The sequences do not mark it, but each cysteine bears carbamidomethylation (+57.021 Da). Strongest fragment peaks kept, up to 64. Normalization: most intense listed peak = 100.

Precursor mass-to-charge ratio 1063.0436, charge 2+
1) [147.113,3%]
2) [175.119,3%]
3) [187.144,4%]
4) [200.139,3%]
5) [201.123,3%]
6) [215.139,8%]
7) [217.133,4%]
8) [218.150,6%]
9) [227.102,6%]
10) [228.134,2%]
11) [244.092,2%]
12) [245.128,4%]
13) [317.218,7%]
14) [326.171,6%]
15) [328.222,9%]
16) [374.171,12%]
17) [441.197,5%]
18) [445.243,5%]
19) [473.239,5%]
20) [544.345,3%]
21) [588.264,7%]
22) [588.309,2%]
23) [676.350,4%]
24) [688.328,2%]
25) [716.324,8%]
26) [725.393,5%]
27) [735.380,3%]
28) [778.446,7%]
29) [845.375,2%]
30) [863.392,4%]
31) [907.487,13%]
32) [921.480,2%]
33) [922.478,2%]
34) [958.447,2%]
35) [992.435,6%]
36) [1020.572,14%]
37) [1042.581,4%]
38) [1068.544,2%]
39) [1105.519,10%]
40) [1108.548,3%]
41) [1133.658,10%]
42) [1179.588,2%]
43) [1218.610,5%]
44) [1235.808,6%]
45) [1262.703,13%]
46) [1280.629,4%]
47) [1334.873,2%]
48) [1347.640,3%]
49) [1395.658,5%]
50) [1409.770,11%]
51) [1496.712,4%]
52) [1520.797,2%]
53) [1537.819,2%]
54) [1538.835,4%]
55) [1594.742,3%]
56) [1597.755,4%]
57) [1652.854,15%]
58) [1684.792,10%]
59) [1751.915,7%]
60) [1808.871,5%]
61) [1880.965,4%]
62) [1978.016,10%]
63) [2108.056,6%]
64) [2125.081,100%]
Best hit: FPEVDQFEIIESFNIVAK - 0.99
PTMs: none | Theoretical neutral mass: 2124.0779 Da | Precursor error: -2.5 ppm | Bond coverage: 15 of 17 | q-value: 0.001 | Protein: Polyribonucleotide nucleotidyltransferase 1, mitochondrial (Pnpt1, Q8K1R3) | Organism: Mus musculus | Order not shown by the fragments: S12-F13, N14-I15
Peak labels: 147.113 is y1, 200.139 is y2-H2O, 201.123 is y2-NH3, 217.133 is a2, 218.150 is y2, 227.102 is internal-PE, 228.134 is internal-NI, 244.092 is internal-DQ, 245.128 is b2, 317.218 is y3, 326.171 is internal-PEV, 374.171 is b3, 441.197 is internal-PEVD, 445.243 is a4, 473.239 is b4, 544.345 is y5, 588.264 is b5, 688.328 is a6, 716.324 is b6, 778.446 is y7, 845.375 is b7-H2O, 863.392 is b7, 907.487 is y8, 992.435 is b8, 1020.572 is y9, 1105.519 is b9, 1133.658 is y10, 1218.610 is b10, 1262.703 is y11, 1347.640 is b11, 1409.770 is y12, 1520.797 is y13-NH3, 1537.819 is y13, 1538.835 is y13 isotope, 1652.854 is y14, 1751.915 is y15, 1808.871 is b15, 1880.965 is y16, 1978.016 is y17, 2125.081 is prec

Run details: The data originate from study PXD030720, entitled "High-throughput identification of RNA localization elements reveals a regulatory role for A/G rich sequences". The sample originates from Mus musculus. The enzyme used for digestion was trypsin. Note that the instrument was Q Exactive HF. Processing: isotope clusters collapsed and converted to charge 1; other peaks left as measured.